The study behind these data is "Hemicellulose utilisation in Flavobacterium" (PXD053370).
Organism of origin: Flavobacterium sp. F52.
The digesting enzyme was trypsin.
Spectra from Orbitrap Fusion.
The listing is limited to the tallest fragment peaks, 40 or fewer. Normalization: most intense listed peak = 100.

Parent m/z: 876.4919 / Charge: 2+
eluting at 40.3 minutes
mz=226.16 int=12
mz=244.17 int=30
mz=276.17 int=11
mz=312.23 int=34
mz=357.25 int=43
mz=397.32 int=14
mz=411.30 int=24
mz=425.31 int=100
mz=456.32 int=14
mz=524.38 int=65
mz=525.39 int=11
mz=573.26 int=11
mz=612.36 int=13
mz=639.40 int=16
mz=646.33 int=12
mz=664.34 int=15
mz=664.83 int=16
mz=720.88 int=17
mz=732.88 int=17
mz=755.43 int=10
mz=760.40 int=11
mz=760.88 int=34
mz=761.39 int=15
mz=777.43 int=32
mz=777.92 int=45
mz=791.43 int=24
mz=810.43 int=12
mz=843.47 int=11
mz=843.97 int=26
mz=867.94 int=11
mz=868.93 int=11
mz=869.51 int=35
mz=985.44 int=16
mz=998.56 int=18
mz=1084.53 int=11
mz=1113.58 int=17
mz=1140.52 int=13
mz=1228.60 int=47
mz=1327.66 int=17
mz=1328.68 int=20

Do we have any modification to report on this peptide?
No.

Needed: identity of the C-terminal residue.
Lysine, K.

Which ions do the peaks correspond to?
y2: 244.17
y3: 357.25
y4: 456.32
y8: 869.51
y9: 998.56
y10: 1113.58
y11: 1228.60
y12: 1327.66
y12(2+): 664.34
y13(2+): 720.88
y14(2+): 777.43
b3: 312.23
b4: 425.31
b5: 524.38
b6: 639.40
a4: 397.32
y12(2+)+i: 664.83
y14(2+)+i: 777.92

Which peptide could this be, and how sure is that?
1) VVILVDDEGNEIVLPK (prob. 99%)

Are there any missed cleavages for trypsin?
No.

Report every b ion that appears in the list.
b3, b4, b5 and b6.